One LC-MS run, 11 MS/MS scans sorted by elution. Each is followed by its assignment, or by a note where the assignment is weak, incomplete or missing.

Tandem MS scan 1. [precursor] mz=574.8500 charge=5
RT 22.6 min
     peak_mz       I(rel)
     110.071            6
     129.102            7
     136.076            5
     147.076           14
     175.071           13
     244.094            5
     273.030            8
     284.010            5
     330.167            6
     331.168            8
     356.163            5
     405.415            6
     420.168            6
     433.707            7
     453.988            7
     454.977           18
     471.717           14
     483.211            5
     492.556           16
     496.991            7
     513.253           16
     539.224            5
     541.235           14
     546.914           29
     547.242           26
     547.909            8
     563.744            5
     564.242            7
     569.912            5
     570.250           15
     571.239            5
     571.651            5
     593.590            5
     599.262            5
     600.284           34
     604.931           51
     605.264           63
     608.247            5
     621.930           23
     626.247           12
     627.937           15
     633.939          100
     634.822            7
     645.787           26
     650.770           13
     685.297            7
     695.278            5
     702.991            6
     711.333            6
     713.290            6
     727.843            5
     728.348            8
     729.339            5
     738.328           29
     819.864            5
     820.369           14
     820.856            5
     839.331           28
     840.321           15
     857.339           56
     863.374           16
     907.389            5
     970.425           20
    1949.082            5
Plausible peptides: {"SEQHGSSSGLSSSYGQHGSGSHQSSGHGR via the M+1 peak": "probable"}
Peak labels: 513.25 y(5), 600.28 y(6), 728.35 y(7), 645.79 y(13)^2, 738.33 y(15)^2, 492.56 y(15)^3, 819.86 y(16)^2, 546.91 y(16)^3, 863.37 y(17)^2, 604.93 y(18)^3, 633.94 y(19)^3, 539.22 b(5), 626.25 b(6), 713.29 b(7), 857.34 b(9), 970.43 b(10), 356.16 y(7)-NH3^2, 608.25 b(6)-H2O, 695.28 b(7)-H2O, 839.33 b(9)-H2O, 840.32 b(9)-NH3, 420.17 b(9)-H2O^2, 563.74 b(12)-H2O^2, 564.24 b(12)-NH3^2, 571.24 precursor-NH3^5, 147.08 int SS-CO, 175.07 int SS, 110.07 Imm-H, 136.08 Imm-Y, 605.26 y(18)^3+i, 820.37 y(16)^2+i

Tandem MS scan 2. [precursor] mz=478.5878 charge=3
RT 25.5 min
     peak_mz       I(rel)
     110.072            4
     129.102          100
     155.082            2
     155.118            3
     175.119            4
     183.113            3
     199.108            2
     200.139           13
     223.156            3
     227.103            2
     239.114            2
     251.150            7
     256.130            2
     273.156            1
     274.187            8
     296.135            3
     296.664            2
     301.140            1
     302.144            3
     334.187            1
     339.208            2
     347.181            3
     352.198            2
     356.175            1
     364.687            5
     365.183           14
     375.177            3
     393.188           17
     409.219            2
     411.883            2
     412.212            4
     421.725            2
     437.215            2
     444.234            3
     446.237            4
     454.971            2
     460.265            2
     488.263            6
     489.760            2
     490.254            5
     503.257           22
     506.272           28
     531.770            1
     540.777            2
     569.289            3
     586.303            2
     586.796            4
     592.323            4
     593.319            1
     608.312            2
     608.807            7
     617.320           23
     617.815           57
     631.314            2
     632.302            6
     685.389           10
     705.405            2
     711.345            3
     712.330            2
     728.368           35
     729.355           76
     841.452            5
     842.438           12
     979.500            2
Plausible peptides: {"AKPGTHLPQ[Deamidated]GPSSR": "confident"}
Peak labels: 175.12 y(1), 446.24 y(4), 503.26 y(5), 632.30 y(6), 729.36 y(7), 365.18 y(7)^2, 842.44 y(8), 421.73 y(8)^2, 979.50 y(9), 490.25 y(9)^2, 540.78 y(10)^2, 569.29 y(11)^2, 617.82 y(12)^2, 412.21 y(12)^3, 200.14 b(2), 592.32 b(6), 296.66 b(6)^2, 705.41 b(7), 711.35 y(7)-H2O, 712.33 y(7)-NH3, 356.18 y(7)-H2O^2, 531.77 y(10)-H2O^2, 608.81 y(12)-H2O^2, 183.11 b(2)-NH3, 155.08 int PG, 199.11 int PQ[Deamidated]-CO, 223.16 int HL-CO, 227.10 int PQ[Deamidated], 239.11 int TH, 251.15 int HL, 256.13 int PGT, 296.14 int GTH, 334.19 int THL-H2O, 352.20 int THL, 393.19 int PGTH, 409.22 int GTHL, 506.27 int PGTHL, 110.07 Imm-H

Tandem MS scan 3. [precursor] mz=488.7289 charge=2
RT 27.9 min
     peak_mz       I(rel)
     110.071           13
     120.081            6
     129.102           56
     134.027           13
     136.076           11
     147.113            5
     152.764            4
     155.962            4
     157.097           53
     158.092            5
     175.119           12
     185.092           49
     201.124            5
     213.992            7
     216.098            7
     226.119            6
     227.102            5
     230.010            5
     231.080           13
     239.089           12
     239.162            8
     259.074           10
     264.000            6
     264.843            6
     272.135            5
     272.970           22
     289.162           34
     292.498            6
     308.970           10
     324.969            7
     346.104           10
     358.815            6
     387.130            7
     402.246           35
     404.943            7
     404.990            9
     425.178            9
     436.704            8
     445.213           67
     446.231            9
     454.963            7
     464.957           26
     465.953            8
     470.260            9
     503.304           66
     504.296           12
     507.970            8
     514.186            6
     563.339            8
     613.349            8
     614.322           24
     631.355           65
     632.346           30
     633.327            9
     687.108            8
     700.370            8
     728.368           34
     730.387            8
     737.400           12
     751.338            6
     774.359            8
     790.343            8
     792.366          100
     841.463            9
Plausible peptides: {"SPC[Carbamidomethyl]Q[Deamidated]TLGGR": "confident"}
Peak labels: 175.12 y(1), 289.16 y(3), 402.25 y(4), 792.37 y(7), 445.21 y(8)^2, 185.09 b(2), 158.09 y(1)-NH3, 272.14 y(3)-NH3, 614.32 y(6)-H2O, 774.36 y(7)-H2O, 436.70 y(8)-NH3^2, 157.10 a(2), 387.13 int PC[Carbamidomethyl]Q[Deamidated]

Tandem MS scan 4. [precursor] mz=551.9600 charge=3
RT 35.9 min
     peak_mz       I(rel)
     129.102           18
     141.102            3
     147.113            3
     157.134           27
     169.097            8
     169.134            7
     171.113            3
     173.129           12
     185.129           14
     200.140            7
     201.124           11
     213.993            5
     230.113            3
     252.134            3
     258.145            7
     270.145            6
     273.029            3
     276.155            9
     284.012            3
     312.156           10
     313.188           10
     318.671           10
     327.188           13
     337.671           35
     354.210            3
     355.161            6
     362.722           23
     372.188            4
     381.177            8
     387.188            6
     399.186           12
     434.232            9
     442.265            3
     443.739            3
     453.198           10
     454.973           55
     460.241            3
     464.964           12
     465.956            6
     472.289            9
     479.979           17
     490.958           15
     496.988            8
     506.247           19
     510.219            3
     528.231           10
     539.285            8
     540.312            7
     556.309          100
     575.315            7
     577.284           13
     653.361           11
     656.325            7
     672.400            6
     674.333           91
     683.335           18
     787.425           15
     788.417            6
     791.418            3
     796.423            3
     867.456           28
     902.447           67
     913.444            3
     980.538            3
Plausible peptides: {"ALKENPVDLPATEQ[Deamidated]K": "confident"}
Peak labels: 147.11 y(1), 276.16 y(2), 506.25 y(4), 577.28 y(5), 674.33 y(6), 337.67 y(6)^2, 787.43 y(7), 902.45 y(8), 185.13 b(2), 442.27 b(4), 556.31 b(5), 653.36 b(6), 327.19 b(6)^2, 867.46 b(8), 434.23 b(8)^2, 980.54 b(9), 129.10 y(1)-H2O, 258.15 y(2)-H2O, 387.19 y(3)-H2O, 656.33 y(6)-H2O, 539.29 b(5)-NH3, 270.15 b(5)-NH3^2, 318.67 b(6)-NH3^2, 157.13 a(2), 141.10 int PA-CO, 169.10 int PA, 312.16 int PVD, 372.19 int KEN, 399.19 int PATE, 528.23 int PATEQ[Deamidated]

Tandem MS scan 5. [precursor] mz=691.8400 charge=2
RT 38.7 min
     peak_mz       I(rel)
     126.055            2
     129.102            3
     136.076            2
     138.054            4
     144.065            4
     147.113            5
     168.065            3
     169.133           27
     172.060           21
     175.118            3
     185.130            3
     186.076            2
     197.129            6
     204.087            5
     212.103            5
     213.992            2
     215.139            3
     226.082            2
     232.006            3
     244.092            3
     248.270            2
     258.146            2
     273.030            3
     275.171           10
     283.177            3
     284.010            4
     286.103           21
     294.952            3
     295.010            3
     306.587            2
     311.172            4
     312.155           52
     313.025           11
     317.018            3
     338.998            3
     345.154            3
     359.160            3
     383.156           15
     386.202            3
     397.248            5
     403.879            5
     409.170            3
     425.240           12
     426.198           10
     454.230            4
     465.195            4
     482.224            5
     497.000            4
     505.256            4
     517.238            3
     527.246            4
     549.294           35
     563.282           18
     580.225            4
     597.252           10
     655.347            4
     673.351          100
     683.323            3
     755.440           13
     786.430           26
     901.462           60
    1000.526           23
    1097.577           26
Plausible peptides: {"[Acetyl]-ENPVDLPATEQK": "confident"}
Peak labels: 147.11 y(1), 275.17 y(2), 505.26 y(4), 673.35 y(6), 786.43 y(7), 901.46 y(8), 1000.53 y(9), 1097.58 y(10), 549.29 y(10)^2, 172.06 b(1), 286.10 b(2), 383.16 b(3), 482.22 b(4), 597.25 b(5), 129.10 y(1)-H2O, 258.15 y(2)-NH3, 386.20 y(3)-H2O, 465.20 b(4)-NH3, 580.23 b(5)-NH3, 144.07 a(1), 454.23 a(4), 683.32 precursor-NH3^2, 169.13 int PV-CO, 197.13 int PV, 212.10 int NP, 311.17 int NPV, 312.16 int PVD, 425.24 int PVDL, 426.20 int NPVD, 527.25 int PATEQ

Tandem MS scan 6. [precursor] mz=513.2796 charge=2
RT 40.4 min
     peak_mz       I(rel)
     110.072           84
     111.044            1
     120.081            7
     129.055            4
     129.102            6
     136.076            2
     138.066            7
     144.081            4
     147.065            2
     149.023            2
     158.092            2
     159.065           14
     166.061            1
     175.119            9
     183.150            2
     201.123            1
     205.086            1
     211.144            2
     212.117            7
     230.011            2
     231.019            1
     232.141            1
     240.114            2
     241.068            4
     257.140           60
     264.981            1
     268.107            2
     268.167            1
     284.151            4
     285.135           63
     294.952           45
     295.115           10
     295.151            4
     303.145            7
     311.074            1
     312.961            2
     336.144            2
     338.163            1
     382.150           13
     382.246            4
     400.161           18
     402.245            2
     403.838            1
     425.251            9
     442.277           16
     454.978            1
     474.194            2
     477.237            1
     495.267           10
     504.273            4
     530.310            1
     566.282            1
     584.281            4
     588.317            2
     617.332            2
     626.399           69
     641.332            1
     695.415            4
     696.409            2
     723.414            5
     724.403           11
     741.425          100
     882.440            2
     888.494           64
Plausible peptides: {"HFN[Deamidated]LAPLGR": "confident"}
Peak labels: 175.12 y(1), 232.14 y(2), 442.28 y(4), 626.40 y(6), 741.43 y(7), 888.49 y(8), 285.14 b(2), 400.16 b(3), 584.28 b(5), 158.09 y(1)-NH3, 425.25 y(4)-NH3, 724.40 y(7)-NH3, 382.15 b(3)-H2O, 257.14 a(2), 504.27 precursor-H2O^2, 183.15 int PL-CO, 211.14 int PL, 268.17 int PLG, 110.07 Imm-H, 120.08 Imm-F

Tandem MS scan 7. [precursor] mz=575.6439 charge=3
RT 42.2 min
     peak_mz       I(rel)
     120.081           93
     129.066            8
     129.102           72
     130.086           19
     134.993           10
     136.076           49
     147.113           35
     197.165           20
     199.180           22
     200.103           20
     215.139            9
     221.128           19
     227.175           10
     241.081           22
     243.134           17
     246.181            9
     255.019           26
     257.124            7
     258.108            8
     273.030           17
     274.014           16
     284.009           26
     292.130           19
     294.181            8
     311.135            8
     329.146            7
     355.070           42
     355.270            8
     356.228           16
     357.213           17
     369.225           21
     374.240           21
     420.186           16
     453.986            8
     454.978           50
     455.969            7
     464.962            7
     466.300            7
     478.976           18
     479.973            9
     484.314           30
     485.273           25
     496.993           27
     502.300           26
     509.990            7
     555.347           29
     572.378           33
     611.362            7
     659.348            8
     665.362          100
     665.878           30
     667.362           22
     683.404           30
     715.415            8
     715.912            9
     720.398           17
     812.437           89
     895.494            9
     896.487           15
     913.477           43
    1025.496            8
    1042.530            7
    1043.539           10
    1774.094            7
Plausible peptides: {"KILEAQETFYQQVK": "confident"}
Peak labels: 147.11 y(1), 246.18 y(2), 374.24 y(3), 502.30 y(4), 665.36 y(5), 913.48 y(7), 1042.53 y(8), 355.27 b(3), 484.31 b(4), 555.35 b(5), 683.40 b(6), 129.10 y(1)-H2O, 130.09 y(1)-NH3, 356.23 y(3)-H2O, 357.21 y(3)-NH3, 485.27 y(4)-NH3, 1025.50 y(8)-NH3, 466.30 b(4)-H2O, 895.49 b(8)-H2O, 1043.54 b(9)-NH3, 199.18 int IL-CO, 200.10 int AQ, 215.14 int LE-CO, 227.18 int IL, 243.13 int LE, 257.12 int QQ, 258.11 int QE, 292.13 int YQ, 311.14 int EAQ-H2O, 329.15 int EAQ, 420.19 int YQQ, 120.08 Imm-F, 136.08 Imm-Y

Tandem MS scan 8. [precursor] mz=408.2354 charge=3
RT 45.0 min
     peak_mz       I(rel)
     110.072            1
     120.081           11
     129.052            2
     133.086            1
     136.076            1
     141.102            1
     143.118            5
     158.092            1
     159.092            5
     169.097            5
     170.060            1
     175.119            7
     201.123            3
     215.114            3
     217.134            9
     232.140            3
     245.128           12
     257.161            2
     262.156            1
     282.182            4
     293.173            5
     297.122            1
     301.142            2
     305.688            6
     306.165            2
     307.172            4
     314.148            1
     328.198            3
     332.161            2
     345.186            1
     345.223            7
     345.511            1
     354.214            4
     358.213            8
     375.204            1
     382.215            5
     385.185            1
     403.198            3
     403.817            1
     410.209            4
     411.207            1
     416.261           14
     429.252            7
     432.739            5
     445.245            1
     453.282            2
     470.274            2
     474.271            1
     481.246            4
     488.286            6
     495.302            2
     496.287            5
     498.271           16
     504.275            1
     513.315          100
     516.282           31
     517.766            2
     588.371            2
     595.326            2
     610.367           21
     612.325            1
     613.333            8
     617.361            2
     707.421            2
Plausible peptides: {"PFLASPPPALGR": "confident"}
Peak labels: 175.12 y(1), 232.14 y(2), 345.22 y(3), 416.26 y(4), 513.32 y(5), 257.16 y(5)^2, 610.37 y(6), 305.69 y(6)^2, 707.42 y(7), 354.21 y(7)^2, 245.13 b(2), 358.21 b(3), 429.25 b(4), 516.28 b(5), 613.33 b(6), 158.09 y(1)-NH3, 215.11 y(2)-NH3, 328.20 y(3)-NH3, 496.29 y(5)-NH3, 498.27 b(5)-H2O, 595.33 b(6)-H2O, 217.13 a(2), 488.29 a(5), 141.10 int PA-CO, 169.10 int PA, 282.18 int PAL, 120.08 Imm-F

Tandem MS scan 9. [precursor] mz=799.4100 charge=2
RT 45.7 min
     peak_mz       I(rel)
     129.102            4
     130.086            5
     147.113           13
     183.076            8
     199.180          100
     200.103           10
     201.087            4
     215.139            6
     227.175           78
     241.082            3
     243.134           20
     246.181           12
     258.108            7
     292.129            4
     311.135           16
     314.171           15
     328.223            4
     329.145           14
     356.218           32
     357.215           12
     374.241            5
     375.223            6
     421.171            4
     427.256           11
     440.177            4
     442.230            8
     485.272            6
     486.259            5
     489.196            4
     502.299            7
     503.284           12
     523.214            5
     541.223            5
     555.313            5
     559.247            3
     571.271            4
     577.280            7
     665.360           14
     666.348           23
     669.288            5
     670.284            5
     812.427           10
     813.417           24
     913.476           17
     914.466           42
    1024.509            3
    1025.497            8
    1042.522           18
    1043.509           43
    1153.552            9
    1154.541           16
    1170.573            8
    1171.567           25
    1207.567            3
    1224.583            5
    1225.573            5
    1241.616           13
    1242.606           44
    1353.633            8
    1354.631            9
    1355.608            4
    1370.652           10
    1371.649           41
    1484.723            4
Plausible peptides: {"ILEAQETFYQ[Deamidated]QVK": "possible", "ILEAQETFYQQ[Deamidated]VK": "possible"}
The site of the modification is ambiguous.
Peak labels under the best match: 147.11 y(1), 246.18 y(2), 374.24 y(3), 503.28 y(4), 666.35 y(5), 813.42 y(6), 914.47 y(7), 1043.51 y(8), 1171.57 y(9), 1242.61 y(10), 1371.65 y(11), 1484.72 y(12), 227.18 b(2), 356.22 b(3), 427.26 b(4), 555.31 b(5), 1224.58 b(10), 129.10 y(1)-H2O, 130.09 y(1)-NH3, 357.22 y(3)-NH3, 485.27 y(4)-H2O, 486.26 y(4)-NH3, 1025.50 y(8)-H2O, 1153.55 y(9)-H2O, 1154.54 y(9)-NH3, 577.28 y(9)-H2O^2, 1225.57 y(10)-NH3, 1353.63 y(11)-H2O, 1354.63 y(11)-NH3, 1207.57 b(10)-NH3, 199.18 a(2), 328.22 a(3), 183.08 int EA-H2O, 200.10 int AQ, 201.09 int EA, 215.14 int LE-CO, 243.13 int LE, 258.11 int QE, 311.14 int EAQ-H2O, 314.17 int LEA, 329.15 int EAQ, 421.17 int YQ[Deamidated]Q, 442.23 int LEAQ

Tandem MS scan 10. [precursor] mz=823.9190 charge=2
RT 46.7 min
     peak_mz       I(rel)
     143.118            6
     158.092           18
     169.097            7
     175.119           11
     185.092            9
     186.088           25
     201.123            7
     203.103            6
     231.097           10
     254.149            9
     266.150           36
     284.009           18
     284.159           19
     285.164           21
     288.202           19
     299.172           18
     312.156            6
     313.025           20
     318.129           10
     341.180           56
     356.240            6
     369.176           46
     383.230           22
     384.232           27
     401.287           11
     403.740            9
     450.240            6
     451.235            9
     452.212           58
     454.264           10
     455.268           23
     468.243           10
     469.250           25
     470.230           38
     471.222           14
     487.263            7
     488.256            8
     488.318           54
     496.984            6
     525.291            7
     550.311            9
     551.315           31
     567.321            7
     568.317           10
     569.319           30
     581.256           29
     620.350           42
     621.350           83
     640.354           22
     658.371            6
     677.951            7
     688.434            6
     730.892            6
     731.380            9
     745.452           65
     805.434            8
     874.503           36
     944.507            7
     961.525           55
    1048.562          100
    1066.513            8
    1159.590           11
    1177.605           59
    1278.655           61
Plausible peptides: {"[Gln->pyro-Glu]-QSAVTESSEGTVSLLR": "probable"}
Peak labels: 175.12 y(1), 288.20 y(2), 401.29 y(3), 488.32 y(4), 688.43 y(6), 745.45 y(7), 874.50 y(8), 961.53 y(9), 1048.56 y(10), 1177.61 y(11), 1278.66 y(12), 369.18 b(4), 470.23 b(5), 158.09 y(1)-NH3, 944.51 y(9)-NH3, 1159.59 y(11)-H2O, 452.21 b(5)-H2O, 581.26 b(6)-H2O, 341.18 a(4), 201.12 int VT, 203.10 int TE-CO, 231.10 int TE, 318.13 int TES

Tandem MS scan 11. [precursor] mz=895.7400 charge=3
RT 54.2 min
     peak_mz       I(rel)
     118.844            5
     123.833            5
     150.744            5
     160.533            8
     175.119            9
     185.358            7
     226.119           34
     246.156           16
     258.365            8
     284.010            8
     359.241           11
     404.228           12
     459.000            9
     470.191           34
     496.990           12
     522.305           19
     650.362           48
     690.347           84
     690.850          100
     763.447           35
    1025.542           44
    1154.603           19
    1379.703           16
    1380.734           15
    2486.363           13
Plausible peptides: {"AASESTEQEEGDAPQEDFIQYIAR via the M+1 peak": "probable"}
Peak labels: 175.12 y(1), 246.16 y(2), 359.24 y(3), 522.31 y(4), 650.36 y(5), 763.45 y(6), 1025.54 y(8), 1379.70 y(11), 690.35 y(11)^2, 226.12 int PQ, 470.19 int PQED, 690.85 y(11)^2+i

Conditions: Material from Homo sapiens was analysed. The sample was digested using trypsin. The method of fragmentation was HCD.